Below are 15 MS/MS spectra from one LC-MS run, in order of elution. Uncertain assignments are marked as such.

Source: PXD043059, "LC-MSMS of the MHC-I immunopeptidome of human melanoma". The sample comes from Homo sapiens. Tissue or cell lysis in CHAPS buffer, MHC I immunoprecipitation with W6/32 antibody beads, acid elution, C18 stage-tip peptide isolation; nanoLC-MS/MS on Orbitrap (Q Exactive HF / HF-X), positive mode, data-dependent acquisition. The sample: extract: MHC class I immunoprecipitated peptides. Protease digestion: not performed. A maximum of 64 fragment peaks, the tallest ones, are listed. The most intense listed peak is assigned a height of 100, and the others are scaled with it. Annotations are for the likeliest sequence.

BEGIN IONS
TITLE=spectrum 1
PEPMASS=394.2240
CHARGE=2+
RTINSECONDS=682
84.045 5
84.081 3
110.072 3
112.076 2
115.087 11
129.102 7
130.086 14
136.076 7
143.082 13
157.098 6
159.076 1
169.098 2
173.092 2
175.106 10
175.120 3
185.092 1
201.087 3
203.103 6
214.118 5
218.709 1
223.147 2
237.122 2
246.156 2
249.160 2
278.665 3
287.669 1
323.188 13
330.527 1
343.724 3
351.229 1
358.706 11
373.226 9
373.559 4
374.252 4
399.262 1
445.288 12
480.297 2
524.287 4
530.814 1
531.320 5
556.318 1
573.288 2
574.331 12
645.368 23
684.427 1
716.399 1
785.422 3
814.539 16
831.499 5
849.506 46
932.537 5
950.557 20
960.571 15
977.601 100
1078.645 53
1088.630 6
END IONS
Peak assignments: [(175.12, "y1"), (246.16, "y2"), (374.25, "y3"), (445.29, "y4"), (223.15, "y4^2"), (574.33, "y5"), (287.67, "y5^2"), (645.37, "y6"), (323.19, "y6^2"), (716.40, "y7"), (358.71, "y7^2"), (143.08, "b2"), (214.12, "b3"), (556.32, "y5-H2O"), (278.67, "y5-H2O^2"), (524.29, "b6-H2O"), (115.09, "a2"), (84.05, "E-H2O immonium"), (84.08, "K-NH3 immonium")]
Potential peptides: {"AAAEAKAR": "confident, 98%"}

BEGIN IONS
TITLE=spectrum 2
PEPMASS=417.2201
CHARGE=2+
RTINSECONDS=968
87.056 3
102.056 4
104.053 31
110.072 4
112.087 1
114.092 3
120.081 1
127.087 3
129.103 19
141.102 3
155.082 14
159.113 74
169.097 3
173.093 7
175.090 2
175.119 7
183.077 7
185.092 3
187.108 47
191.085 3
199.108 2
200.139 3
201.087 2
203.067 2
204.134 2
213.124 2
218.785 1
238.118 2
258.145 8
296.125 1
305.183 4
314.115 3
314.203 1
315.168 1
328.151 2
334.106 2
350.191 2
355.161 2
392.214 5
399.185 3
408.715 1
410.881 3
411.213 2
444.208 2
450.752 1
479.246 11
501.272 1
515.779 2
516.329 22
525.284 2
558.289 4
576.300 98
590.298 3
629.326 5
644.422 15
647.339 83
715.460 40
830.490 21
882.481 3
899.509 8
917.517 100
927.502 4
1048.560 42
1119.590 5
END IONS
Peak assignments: [(204.13, "y2"), (305.18, "y3"), (392.21, "y4"), (479.25, "y5"), (576.30, "y6"), (647.34, "y7"), (187.11, "b2"), (258.15, "b3"), (129.10, "y1-H2O"), (558.29, "y6-H2O"), (629.33, "y7-H2O"), (315.17, "y7-H2O^2"), (169.10, "b2-H2O"), (159.11, "a2"), (185.09, "int(PS)")]
Potential peptides: {"SVAPSSTGK": "probable, 90%"}

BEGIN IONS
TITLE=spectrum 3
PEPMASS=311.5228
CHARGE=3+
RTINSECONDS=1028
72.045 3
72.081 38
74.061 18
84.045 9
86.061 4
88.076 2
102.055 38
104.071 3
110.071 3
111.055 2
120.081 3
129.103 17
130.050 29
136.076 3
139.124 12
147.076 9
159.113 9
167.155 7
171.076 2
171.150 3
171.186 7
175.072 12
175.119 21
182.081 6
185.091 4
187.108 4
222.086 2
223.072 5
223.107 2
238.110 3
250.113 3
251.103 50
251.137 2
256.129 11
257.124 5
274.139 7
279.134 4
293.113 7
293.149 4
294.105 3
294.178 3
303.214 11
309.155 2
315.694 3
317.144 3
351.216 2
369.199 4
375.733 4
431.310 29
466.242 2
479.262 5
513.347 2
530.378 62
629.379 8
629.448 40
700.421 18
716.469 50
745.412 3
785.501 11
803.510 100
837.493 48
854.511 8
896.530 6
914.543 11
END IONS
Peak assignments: [(74.06, "y1^2"), (303.21, "y2"), (431.31, "y3"), (530.38, "y4"), (803.51, "y7"), (129.10, "y1-H2O"), (513.35, "y4-NH3"), (785.50, "y7-H2O"), (102.06, "a1"), (274.14, "a3"), (72.08, "V immonium"), (84.05, "E-H2O immonium")]
Potential peptides: {"EATTVKRK": "possible, 40%"}

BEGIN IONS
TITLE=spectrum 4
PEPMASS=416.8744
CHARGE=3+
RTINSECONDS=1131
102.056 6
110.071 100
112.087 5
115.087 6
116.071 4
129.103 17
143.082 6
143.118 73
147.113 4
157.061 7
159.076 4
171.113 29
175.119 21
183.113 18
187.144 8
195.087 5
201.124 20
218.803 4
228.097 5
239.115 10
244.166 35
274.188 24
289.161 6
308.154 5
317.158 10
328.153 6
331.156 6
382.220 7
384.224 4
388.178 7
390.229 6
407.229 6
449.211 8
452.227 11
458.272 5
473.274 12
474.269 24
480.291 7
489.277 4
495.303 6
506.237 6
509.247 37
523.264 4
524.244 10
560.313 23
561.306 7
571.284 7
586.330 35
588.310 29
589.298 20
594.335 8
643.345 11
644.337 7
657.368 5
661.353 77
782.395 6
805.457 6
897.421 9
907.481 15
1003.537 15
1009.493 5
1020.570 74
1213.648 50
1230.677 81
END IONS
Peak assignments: nothing assigned
Potential peptides: unidentified

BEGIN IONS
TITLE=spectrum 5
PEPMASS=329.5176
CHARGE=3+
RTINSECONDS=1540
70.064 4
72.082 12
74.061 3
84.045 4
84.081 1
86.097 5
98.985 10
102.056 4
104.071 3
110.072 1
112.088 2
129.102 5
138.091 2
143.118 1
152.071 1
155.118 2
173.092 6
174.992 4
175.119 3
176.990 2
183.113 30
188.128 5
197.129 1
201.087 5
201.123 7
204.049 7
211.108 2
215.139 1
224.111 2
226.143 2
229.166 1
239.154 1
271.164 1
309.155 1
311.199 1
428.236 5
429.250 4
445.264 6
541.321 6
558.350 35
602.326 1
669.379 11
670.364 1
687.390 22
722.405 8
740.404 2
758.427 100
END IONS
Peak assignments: [(175.12, "y1"), (445.26, "y4"), (558.35, "y5"), (687.39, "y6"), (758.43, "y7"), (429.25, "y8^2"), (428.24, "y4-NH3"), (541.32, "y5-NH3"), (271.16, "y5-NH3^2"), (669.38, "y6-H2O"), (670.36, "y6-NH3"), (211.11, "b2-H2O"), (102.06, "a1"), (201.12, "a2"), (173.09, "int(AE-CO)"), (201.09, "int(AE)"), (72.08, "V immonium"), (84.05, "E-H2O immonium"), (86.10, "L/I immonium"), (112.09, "R-NH3 immonium")]
Potential peptides: {"EVAELGRGR": "confident, 98%"}

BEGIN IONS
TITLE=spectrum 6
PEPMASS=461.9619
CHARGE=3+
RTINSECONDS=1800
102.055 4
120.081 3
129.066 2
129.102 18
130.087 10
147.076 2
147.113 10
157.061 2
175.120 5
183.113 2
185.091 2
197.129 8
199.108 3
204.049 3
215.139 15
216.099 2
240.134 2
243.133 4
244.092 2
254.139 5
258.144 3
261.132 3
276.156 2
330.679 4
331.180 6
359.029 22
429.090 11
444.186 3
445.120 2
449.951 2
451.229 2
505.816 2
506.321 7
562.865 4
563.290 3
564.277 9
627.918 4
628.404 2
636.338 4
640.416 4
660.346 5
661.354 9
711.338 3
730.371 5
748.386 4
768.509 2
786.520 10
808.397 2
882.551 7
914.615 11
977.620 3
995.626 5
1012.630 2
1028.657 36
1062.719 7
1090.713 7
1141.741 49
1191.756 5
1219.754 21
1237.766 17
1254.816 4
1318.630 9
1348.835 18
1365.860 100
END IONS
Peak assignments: [(147.11, "y1"), (276.16, "y2"), (786.52, "y6"), (914.62, "y7"), (1028.66, "y8"), (1141.74, "y9"), (1254.82, "y10"), (627.92, "y10^2"), (243.13, "b2"), (882.55, "b7"), (995.63, "b8"), (1237.77, "b10"), (129.10, "y1-H2O"), (130.09, "y1-NH3"), (258.14, "y2-H2O"), (640.42, "y5-H2O"), (768.51, "y6-H2O"), (506.32, "y8-NH3^2"), (562.87, "y9-NH3^2"), (977.62, "b8-H2O"), (1090.71, "b9-H2O"), (1219.75, "b10-H2O"), (102.06, "a1"), (215.14, "a2")]
Potential peptides: {"ELINKKRIIEK": "confident, 99%"}

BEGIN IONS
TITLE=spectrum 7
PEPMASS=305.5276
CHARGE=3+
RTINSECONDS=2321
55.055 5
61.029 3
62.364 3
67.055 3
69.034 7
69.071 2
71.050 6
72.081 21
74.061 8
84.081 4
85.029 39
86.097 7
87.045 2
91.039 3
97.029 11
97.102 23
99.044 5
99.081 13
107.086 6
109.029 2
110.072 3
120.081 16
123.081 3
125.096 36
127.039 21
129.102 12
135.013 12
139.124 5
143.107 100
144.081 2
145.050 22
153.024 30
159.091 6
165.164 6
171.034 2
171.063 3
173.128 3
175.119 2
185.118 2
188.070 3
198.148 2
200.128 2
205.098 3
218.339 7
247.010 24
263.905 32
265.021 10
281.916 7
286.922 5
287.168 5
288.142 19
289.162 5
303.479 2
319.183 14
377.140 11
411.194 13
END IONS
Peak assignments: nothing assigned
Potential peptides: not identified

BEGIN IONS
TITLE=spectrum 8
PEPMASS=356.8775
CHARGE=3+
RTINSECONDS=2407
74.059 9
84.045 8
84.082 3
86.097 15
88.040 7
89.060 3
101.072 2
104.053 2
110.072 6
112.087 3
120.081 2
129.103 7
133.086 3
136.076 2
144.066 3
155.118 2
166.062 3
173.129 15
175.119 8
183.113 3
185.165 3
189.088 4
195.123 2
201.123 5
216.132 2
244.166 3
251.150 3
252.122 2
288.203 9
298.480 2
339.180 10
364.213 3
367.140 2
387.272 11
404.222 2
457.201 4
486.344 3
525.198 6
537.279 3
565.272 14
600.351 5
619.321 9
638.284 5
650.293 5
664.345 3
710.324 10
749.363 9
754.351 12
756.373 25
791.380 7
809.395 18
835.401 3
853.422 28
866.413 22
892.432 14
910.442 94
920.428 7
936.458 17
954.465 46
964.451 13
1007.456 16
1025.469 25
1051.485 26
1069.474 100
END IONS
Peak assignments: [(175.12, "y1"), (288.20, "y2"), (387.27, "y3"), (486.34, "y4"), (339.18, "b3-H2O"), (565.27, "b5-H2O"), (664.35, "b6-H2O"), (84.05, "E-H2O immonium"), (86.10, "L/I immonium"), (112.09, "R-NH3 immonium")]
Potential peptides: {"EARPEVVLR": "likely, 75%"}

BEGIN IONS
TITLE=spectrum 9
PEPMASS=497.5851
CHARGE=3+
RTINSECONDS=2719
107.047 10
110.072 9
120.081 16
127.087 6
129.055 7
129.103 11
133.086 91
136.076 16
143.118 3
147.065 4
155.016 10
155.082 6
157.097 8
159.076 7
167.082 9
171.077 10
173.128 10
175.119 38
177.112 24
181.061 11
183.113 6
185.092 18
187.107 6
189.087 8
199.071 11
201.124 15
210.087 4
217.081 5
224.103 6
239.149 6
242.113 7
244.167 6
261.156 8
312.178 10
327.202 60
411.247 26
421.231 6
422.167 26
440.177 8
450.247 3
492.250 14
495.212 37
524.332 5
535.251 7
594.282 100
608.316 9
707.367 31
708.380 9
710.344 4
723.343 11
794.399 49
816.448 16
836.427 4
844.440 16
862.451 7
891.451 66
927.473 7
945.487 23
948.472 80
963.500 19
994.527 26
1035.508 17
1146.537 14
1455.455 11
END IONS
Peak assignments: nothing assigned
Potential peptides: none found

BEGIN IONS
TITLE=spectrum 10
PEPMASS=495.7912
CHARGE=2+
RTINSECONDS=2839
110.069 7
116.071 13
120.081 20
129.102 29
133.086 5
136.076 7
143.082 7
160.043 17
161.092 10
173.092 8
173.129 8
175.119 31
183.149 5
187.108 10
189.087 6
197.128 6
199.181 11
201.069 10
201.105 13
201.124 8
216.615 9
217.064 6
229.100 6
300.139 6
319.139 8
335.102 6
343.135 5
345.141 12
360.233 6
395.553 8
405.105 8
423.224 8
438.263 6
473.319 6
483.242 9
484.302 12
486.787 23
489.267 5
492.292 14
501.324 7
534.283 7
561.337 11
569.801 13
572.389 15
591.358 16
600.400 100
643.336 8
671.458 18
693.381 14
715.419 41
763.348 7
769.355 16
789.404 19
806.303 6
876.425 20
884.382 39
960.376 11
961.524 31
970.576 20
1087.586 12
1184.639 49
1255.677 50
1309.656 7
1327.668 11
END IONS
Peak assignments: [(175.12, "y1"), (492.29, "y4"), (591.36, "y5"), (360.23, "y6^2"), (173.09, "a2"), (486.79, "prec-H2O^2"), (120.08, "F immonium")]
Potential peptides: {"EAAKVFGLR": "likely, 75%"}

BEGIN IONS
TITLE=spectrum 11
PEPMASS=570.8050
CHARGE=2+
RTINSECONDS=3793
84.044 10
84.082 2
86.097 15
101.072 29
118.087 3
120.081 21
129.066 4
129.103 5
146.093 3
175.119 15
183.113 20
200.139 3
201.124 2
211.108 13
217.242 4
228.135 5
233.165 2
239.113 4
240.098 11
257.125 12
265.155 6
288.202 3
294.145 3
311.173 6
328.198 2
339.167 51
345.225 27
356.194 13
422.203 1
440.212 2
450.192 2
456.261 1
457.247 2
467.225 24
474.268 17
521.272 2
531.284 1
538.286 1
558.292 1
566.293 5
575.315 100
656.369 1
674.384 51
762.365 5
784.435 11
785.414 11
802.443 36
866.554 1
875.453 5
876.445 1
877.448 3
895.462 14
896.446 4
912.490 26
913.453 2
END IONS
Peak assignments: nothing assigned
Potential peptides: unassigned

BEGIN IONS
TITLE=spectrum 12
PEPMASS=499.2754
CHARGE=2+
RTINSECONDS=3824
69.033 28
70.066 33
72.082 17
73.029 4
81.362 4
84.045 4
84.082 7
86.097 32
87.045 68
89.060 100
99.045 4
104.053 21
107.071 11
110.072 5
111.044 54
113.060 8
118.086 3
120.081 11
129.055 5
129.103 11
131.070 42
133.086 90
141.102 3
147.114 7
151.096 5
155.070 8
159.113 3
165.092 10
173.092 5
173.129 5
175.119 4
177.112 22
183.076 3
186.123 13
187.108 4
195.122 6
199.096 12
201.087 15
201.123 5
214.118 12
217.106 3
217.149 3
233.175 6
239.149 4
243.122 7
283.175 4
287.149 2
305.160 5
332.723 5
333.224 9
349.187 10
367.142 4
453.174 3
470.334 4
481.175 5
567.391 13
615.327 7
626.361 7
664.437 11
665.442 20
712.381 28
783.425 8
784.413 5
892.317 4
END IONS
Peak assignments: nothing assigned
Potential peptides: unidentified

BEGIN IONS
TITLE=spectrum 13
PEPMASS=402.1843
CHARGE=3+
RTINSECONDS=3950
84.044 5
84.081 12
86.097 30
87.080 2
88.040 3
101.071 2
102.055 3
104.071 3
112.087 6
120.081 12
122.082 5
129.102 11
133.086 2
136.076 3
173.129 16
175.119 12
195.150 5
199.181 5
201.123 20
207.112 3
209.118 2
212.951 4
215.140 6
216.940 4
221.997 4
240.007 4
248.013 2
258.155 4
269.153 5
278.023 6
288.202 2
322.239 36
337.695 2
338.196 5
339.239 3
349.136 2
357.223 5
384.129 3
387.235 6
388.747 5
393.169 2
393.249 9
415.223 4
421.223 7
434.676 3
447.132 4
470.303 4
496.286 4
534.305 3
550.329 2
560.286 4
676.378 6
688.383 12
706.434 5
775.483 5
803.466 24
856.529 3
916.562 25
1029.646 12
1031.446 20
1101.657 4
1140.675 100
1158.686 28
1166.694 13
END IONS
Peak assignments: nothing assigned
Potential peptides: unassigned

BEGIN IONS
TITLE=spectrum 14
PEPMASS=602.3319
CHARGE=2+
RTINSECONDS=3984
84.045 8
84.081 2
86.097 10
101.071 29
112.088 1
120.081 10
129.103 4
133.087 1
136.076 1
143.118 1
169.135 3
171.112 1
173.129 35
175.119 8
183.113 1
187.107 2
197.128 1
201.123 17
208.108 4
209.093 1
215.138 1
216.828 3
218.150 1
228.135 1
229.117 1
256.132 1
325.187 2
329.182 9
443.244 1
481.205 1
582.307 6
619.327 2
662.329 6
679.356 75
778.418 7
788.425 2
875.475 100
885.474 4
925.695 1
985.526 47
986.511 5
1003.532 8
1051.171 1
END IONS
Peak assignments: [(175.12, "y1"), (582.31, "y4"), (679.36, "y5"), (778.42, "y6"), (875.48, "y7"), (1003.53, "y8"), (201.12, "b2"), (329.18, "b3"), (662.33, "y5-NH3"), (986.51, "y8-NH3"), (183.11, "b2-H2O"), (173.13, "a2"), (169.14, "int(PV-CO)"), (197.13, "int(PV)"), (228.14, "int(VQ)"), (325.19, "int(VQP)"), (84.05, "Q-NH3 immonium"), (101.07, "Q immonium"), (112.09, "R-NH3 immonium"), (120.08, "F immonium"), (136.08, "Y immonium")]
Potential peptides: {"TVQPVPPFYR": "probable, 95%"}

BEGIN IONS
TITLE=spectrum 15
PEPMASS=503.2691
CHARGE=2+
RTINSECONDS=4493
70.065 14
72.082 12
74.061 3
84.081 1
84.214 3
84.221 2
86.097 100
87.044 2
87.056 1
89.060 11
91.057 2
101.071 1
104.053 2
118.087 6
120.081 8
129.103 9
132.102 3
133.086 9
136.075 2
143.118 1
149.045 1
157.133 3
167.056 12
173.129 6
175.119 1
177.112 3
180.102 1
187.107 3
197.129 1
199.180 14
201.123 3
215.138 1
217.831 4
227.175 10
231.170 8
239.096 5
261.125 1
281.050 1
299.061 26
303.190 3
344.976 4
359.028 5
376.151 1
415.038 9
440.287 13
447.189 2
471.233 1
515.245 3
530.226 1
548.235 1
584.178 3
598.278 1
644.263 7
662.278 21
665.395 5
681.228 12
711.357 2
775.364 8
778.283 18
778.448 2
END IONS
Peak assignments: [(118.09, "y1"), (231.17, "y2"), (261.13, "b2"), (376.15, "b3"), (447.19, "b4"), (548.24, "b5"), (662.28, "b6"), (775.36, "b7"), (440.29, "y4-H2O"), (197.13, "b2-CH4SO"), (530.23, "b5-H2O"), (598.28, "b6-CH4SO"), (644.26, "b6-H2O"), (199.18, "int(IL-CO)"), (227.18, "int(IL)"), (72.08, "V immonium"), (74.06, "T immonium"), (86.10, "L/I immonium"), (87.06, "N immonium"), (104.05, "M immonium")]
Potential peptides: {"IM[Oxidation]DATNILV": "probable, 90%"}